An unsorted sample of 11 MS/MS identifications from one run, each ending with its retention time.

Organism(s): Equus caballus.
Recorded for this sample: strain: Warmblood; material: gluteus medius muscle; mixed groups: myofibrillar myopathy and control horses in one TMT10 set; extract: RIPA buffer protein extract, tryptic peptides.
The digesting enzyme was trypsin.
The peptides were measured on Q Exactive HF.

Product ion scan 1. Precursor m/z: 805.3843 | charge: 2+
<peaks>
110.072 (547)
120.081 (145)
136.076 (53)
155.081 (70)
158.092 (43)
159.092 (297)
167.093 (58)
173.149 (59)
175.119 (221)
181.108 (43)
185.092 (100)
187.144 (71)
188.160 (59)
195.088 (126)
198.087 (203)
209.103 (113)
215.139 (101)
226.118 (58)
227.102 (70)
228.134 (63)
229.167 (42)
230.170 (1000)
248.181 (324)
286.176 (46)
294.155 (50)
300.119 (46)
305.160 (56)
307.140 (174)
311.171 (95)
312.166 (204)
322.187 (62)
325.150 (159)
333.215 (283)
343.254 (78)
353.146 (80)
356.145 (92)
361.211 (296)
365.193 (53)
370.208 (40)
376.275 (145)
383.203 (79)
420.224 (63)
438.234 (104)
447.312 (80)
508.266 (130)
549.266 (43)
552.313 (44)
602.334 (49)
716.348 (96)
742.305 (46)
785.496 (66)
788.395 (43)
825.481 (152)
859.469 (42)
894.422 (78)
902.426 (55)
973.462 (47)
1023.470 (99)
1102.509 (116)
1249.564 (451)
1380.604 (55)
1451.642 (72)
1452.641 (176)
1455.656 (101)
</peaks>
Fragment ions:
mz,ion
175.119,y1
322.187,y2
508.266,y3
894.422,y6
1023.470,y7
1249.564,y9
361.211,b1
716.348,b4
902.426,b5
973.462,b6
1102.509,b7
158.092,y1-17
305.160,y2-17
333.215,a1
356.145,int PEE
742.305,int PEEWAE
120.081,immonium F
159.092,immonium W
230.170,tag ion
Best match: (+229.16)-MPEEWAEWFR - 0.99
Elution time: 91.6 minutes

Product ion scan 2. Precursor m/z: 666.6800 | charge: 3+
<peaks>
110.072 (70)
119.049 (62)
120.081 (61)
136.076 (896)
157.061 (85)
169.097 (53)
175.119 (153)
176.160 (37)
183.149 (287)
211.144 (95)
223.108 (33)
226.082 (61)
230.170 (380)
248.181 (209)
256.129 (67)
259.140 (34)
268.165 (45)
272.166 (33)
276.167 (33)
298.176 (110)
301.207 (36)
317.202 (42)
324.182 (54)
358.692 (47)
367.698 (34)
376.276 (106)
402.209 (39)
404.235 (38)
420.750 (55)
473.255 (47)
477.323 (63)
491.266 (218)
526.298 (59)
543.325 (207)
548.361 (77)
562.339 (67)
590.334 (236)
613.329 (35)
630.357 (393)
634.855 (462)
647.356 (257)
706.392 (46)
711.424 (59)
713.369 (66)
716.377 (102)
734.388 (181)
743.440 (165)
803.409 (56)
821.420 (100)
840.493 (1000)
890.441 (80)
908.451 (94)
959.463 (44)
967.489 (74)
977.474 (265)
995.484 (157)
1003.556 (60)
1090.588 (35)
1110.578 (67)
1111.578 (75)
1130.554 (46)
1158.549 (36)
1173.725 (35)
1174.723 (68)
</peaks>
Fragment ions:
mz,ion
175.119,y1
276.167,y2
543.325,y5
272.166,y5^2
630.357,y6
743.440,y7
840.493,y8
420.750,y8^2
1003.556,y9
1090.588,y10
317.202,b1
404.235,b2
491.266,b3
590.334,b4
647.356,b5
734.388,b6
821.420,b7
908.451,b8
995.484,b9
1158.549,b10
259.140,y2-17
526.298,y5-17
613.329,y6-17
473.255,b3-18
716.377,b6-18
803.409,b7-18
890.441,b8-18
977.474,b9-18
562.339,a4
706.392,a6
967.489,a9
1130.554,a10
169.097,int PA
183.149,int PI-28
211.144,int PI
256.129,int SPA
268.165,int PAV
298.176,int PIS
136.076,immonium Y
230.170,tag ion
Best match: (+229.16)-SSSVGSSSSYPISPAVTR - 0.99
Elution time: 49.8 minutes

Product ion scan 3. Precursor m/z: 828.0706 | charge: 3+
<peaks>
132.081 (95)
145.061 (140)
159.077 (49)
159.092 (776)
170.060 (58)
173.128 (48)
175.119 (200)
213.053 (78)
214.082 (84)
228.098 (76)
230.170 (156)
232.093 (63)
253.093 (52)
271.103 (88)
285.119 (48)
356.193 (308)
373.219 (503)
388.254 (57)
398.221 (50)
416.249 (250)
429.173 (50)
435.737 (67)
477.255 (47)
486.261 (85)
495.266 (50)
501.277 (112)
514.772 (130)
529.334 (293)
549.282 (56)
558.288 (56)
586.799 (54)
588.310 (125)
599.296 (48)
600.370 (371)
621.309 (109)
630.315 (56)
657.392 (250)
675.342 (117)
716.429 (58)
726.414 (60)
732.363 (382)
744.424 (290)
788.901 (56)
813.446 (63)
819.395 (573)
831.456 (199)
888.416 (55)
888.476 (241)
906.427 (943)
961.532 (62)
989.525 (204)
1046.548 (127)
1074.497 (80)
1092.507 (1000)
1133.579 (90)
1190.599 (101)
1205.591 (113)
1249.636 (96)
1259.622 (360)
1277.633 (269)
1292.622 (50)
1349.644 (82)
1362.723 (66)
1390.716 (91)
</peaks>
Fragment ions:
mz,ion
175.119,y1
373.219,y3
501.277,y4
588.310,y5
675.342,y6
732.363,y7
819.395,y8
906.427,y9
1092.507,y10
1205.591,y11
1292.622,y12
1349.644,y13
416.249,b1
529.334,b2
600.370,b3
657.392,b4
744.424,b5
831.456,b6
888.476,b7
989.525,b8
1046.548,b9
1133.579,b10
1190.599,b11
1277.633,b12
1390.716,b13
356.193,y3-17
888.416,y9-18
1074.497,y10-18
726.414,b5-18
813.446,b6-18
1259.622,b12-18
388.254,a1
716.429,a5
961.532,a8
1249.636,a12
1362.723,a13
145.061,int GS
159.077,int GT
214.082,int GSS-18
232.093,int GSS
159.092,immonium W
230.170,tag ion
Best match: (+229.16)-WIAGSSGTGSGSIWSSGSSQPTR - 0.99
Elution time: 68.7 minutes

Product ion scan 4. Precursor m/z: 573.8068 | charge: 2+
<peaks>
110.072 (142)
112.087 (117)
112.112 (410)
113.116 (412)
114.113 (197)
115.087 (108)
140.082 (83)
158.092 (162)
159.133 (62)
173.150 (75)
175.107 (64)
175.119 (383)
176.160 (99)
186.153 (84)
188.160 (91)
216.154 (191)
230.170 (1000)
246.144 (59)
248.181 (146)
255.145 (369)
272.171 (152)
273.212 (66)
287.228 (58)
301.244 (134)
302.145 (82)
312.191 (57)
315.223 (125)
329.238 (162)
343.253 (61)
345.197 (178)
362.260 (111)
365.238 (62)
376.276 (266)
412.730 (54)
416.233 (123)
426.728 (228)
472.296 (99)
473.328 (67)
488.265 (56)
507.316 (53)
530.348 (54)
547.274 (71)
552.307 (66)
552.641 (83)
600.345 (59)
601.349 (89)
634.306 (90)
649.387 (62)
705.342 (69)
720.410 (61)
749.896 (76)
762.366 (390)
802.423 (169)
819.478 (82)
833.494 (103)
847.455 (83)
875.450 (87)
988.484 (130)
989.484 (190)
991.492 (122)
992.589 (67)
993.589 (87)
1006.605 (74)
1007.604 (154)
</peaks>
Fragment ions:
mz,ion
175.119,y1
272.171,y2
600.345,y6
802.423,y8
345.197,b1
416.233,b2
547.274,b3
634.306,b4
705.342,b5
762.366,b6
875.450,b7
158.092,y1-17
255.145,y2-17
847.455,a7
112.087,immonium R-17
230.170,tag ion
Best match: (+229.16)-DAMSAGLPR - 0.99
Elution time: 44.0 minutes

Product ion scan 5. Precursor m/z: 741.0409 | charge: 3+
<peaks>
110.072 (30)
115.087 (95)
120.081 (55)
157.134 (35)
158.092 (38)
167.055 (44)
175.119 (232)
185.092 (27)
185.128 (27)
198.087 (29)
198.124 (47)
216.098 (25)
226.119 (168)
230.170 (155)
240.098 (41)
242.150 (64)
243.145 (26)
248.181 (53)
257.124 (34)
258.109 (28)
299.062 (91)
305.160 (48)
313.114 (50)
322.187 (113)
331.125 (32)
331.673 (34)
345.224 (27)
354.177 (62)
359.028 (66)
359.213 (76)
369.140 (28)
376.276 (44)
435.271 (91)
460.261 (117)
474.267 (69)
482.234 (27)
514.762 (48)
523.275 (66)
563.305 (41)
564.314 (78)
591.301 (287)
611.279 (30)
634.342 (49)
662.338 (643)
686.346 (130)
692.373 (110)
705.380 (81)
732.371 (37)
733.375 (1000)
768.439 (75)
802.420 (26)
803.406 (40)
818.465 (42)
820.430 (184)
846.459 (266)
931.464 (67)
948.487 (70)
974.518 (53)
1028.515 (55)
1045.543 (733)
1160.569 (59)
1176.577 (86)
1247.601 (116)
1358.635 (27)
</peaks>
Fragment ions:
mz,ion
175.119,y1
322.187,y2
435.271,y3
564.314,y4
692.373,y5
820.430,y6
948.487,y7
1045.543,y8
523.275,y8^2
1160.569,y9
1247.601,y10
359.213,b1
460.261,b2
591.301,b3
662.338,b4
733.375,b5
846.459,b6
974.518,b7
1176.577,b9
158.092,y1-17
305.160,y2-17
802.420,y6-18
803.406,y6-17
931.464,y7-17
1028.515,y8-17
514.762,y8-17^2
1358.635,y11-17
563.305,a3
634.342,a4
705.380,a5
818.465,a6
157.134,int AL-28
185.128,int AL
198.087,int QS-18
198.124,int PQ-28
216.098,int QS
226.119,int PQ
240.098,int QE-18
242.150,int LQ
257.124,int QQ
258.109,int QE
313.114,int QSD-18
331.125,int QSD
354.177,int PQQ
482.234,int PQQQ
611.279,int PQQQE
120.081,immonium F
230.170,tag ion
Best match: (+229.16)-ETMAALQSDPQQQELFR - 0.99
Elution time: 68.6 minutes

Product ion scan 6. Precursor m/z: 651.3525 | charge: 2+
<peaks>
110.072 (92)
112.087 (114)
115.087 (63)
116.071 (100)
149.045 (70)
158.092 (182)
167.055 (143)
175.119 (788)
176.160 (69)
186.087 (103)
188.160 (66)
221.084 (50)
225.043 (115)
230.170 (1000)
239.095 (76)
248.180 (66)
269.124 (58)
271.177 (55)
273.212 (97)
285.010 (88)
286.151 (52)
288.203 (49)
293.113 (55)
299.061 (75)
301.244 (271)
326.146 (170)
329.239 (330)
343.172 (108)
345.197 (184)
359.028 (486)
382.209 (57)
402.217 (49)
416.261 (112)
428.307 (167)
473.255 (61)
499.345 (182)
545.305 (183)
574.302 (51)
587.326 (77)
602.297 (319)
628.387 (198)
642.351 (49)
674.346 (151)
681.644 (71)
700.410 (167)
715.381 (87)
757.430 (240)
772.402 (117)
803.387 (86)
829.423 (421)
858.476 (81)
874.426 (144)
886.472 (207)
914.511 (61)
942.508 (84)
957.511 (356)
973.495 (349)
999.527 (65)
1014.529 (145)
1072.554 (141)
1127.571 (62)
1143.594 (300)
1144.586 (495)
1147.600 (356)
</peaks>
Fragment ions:
mz,ion
175.119,y1
587.326,y6
700.410,y7
957.511,y10
345.197,b1
402.217,b2
473.255,b3
602.297,b4
715.381,b5
772.402,b6
829.423,b7
942.508,b8
999.527,b9
158.092,y1-17
286.151,y2-17
343.172,y3-17
574.302,a4
914.511,a8
642.351,precursor-18^2
112.087,immonium R-17
230.170,tag ion
Best match: (+229.16)-DGAELGGLGQR - 0.99
Elution time: 46.4 minutes

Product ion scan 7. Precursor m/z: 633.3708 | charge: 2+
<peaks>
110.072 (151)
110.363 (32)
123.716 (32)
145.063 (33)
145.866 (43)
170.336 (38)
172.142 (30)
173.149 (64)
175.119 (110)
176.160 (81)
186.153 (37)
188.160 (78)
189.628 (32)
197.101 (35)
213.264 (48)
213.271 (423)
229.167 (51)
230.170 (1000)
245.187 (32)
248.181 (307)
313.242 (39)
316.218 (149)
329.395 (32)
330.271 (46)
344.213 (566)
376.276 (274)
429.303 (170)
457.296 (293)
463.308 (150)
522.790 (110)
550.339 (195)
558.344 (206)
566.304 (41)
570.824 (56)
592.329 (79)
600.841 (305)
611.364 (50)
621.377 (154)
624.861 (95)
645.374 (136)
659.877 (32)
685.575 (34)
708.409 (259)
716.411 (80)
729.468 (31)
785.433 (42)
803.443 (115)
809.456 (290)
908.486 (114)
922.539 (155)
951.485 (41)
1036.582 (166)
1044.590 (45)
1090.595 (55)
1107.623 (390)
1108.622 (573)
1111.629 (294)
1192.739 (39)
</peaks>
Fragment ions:
mz,ion
376.276,y1
463.308,y2
550.339,y3
621.377,y4
708.409,y5
809.456,y6
922.539,y7
344.213,b1
457.296,b2
558.344,b3
645.374,b4
716.411,b5
803.443,b6
785.433,b6-18
316.218,a1
429.303,a2
624.861,precursor-17^2
230.170,tag ion
Best match: (+229.16)-NLTSASSK(+229.16) - 0.99
Elution time: 35.8 minutes

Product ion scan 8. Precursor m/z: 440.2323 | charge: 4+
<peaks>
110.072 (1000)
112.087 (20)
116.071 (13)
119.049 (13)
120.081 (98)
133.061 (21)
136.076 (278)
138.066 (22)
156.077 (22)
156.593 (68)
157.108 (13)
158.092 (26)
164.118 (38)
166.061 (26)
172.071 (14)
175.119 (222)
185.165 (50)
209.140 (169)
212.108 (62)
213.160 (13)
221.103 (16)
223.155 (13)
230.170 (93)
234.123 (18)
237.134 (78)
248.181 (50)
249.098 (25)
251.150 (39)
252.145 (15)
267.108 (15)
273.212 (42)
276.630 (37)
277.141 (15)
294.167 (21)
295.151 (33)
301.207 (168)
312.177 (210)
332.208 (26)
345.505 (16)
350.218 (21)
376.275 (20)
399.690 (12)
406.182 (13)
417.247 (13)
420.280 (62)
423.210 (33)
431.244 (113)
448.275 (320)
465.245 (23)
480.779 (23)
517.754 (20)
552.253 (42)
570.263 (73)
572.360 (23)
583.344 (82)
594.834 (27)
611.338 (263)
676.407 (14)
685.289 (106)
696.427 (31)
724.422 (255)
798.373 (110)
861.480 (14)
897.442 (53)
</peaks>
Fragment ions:
mz,ion
175.119,y1
312.177,y2
156.593,y2^2
570.263,y4
685.289,y5
798.373,y6
399.690,y6^2
897.442,y7
517.754,y8^2
345.505,y8^3
301.207,b1
448.275,b2
611.338,b3
724.422,b4
861.480,b5
431.244,b5^2
480.779,b6^2
594.834,b8^2
157.108,y1-18
158.092,y1-17
294.167,y2-18
295.151,y2-17
423.210,y3-18
212.108,y3-18^2
552.253,y4-18
276.630,y4-18^2
273.212,a1
420.280,a2
583.344,a3
696.427,a4
185.165,int VL-28
209.140,int HV-28
213.160,int VL
223.155,int LH-28
237.134,int HV
249.098,int EH-18
251.150,int LH
267.108,int EH
350.218,int LHV
465.245,int HVLD
110.072,immonium H
112.087,immonium R-17
120.081,immonium F
136.076,immonium Y
230.170,tag ion
Best match: (+229.16)-AFYLHVLDEEHR - 0.99
Elution time: 59.6 minutes

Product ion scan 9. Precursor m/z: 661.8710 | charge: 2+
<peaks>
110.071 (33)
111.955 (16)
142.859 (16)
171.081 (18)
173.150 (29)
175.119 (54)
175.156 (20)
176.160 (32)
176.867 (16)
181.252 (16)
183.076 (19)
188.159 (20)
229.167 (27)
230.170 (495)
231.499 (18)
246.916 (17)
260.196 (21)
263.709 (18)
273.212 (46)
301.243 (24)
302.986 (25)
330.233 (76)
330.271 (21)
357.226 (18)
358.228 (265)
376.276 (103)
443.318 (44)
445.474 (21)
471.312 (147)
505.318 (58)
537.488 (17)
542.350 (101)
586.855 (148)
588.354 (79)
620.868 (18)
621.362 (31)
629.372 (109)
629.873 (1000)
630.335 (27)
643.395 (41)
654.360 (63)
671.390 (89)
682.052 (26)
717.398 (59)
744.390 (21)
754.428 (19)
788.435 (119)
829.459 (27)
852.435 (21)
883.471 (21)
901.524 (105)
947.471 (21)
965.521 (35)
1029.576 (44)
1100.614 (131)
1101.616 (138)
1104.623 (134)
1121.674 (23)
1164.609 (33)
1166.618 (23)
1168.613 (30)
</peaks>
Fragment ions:
mz,ion
376.276,y1
505.318,y2
852.435,y5
965.521,y6
358.228,b1
471.312,b2
542.350,b3
671.390,b4
947.471,b6
588.354,y3-64
717.398,y4-64
788.435,y5-64
901.524,y6-64
654.360,b4-17
754.428,b5-64
883.471,b6-64
330.233,a1
443.318,a2
643.395,a4
629.873,precursor-64^2
230.170,tag ion
Best match: (+229.16)-QLAEM(+15.99)EK(+229.16) - 0.99
Elution time: 37.2 minutes

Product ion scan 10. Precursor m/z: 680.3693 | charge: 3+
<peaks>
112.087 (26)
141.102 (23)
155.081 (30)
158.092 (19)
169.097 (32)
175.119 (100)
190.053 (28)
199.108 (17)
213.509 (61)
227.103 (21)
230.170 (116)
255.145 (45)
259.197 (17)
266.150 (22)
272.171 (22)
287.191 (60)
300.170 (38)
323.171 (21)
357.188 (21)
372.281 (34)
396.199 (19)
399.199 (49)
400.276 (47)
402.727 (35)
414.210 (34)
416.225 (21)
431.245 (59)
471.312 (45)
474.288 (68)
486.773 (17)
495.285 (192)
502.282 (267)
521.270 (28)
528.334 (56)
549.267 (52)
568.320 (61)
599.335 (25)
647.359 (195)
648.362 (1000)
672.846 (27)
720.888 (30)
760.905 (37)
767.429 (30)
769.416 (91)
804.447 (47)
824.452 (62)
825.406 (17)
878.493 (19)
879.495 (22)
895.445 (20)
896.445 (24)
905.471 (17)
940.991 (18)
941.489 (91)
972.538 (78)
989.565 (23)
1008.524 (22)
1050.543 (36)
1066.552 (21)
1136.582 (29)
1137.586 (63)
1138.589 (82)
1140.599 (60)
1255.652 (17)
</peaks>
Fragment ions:
mz,ion
175.119,y1
272.171,y2
568.320,y5
989.565,y9
495.285,y9^2
720.888,y14^2
769.416,y15^2
287.191,b1
431.245,b3
502.282,b4
599.335,b5
767.429,b7
824.452,b8
1050.543,b10
158.092,y1-17
255.145,y2-17
804.447,y7-17
402.727,y7-17^2
972.538,y9-17
486.773,y9-17^2
1255.652,y12-17
760.905,y15-17^2
259.197,a1
474.288,a4
266.150,int APP
323.171,int GAPP
549.267,int PPAGPE
647.359,int PRPAQP
112.087,immonium R-17
230.170,tag ion
Best match: (+229.16)-GSGAPPAGPEPAPRPAQPR - 0.99
Elution time: 31.5 minutes

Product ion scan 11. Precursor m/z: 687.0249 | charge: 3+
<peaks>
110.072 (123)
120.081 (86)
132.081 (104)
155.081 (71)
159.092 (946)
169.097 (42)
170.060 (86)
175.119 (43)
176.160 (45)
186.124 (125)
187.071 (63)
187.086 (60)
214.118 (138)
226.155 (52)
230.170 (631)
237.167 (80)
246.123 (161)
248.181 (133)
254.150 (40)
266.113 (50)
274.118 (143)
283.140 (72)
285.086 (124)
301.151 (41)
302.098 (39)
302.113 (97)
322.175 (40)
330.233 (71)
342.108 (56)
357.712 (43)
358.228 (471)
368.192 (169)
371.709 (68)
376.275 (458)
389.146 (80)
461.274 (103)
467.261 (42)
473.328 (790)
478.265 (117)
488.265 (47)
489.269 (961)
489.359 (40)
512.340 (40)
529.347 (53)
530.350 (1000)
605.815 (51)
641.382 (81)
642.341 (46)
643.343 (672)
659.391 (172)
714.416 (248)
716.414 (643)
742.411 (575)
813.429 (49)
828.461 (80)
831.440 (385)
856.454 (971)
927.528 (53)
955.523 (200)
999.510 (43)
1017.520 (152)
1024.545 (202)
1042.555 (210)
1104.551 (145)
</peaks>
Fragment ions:
mz,ion
376.275,y1
473.328,y2
237.167,y2^2
530.350,y3
659.391,y4
716.414,y5
831.440,y6
1017.520,y7
1104.551,y8
358.228,b1
489.269,b2
643.343,b4
742.411,b5
856.454,b6
955.523,b7
1042.555,b8
512.340,y3-18
641.382,y4-18
813.429,y6-18
999.510,y7-18
1024.545,b8-18
330.233,a1
461.274,a2
714.416,a5
828.461,a6
927.528,a7
155.081,int PG
186.124,int VN-28
187.071,int GE
214.118,int VN
246.123,int SW-28
254.150,int PGV
274.118,int SW
283.140,int NVS-18
301.151,int NVS
302.098,int DGE
302.113,int WD
368.192,int PGVN
389.146,int SWD
467.261,int PGVNV
159.092,immonium W
230.170,tag ion
Best match: (+229.16)-QMPGVNVSWDGEGPK(+229.16) - 0.99
Elution time: 68.4 minutes